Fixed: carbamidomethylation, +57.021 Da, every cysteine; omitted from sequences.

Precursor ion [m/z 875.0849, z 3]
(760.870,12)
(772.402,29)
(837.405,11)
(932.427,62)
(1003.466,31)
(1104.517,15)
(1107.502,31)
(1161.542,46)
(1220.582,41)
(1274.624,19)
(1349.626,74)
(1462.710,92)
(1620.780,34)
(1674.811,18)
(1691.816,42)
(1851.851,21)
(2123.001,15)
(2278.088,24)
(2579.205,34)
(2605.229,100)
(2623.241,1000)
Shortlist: none found
Observed mass: 2622.233 Da

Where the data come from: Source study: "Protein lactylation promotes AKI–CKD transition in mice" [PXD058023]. Biological source: Mus musculus. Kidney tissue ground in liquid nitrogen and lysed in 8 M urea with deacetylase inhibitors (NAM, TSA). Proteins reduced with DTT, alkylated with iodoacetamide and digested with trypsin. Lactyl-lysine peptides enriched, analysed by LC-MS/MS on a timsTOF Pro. Recorded for this sample: material: kidney. Protease for the digest: trypsin. The instrument was timsTOF Pro. Fragment m/z values are singly charged equivalents where a charge could be assigned, and as recorded otherwise.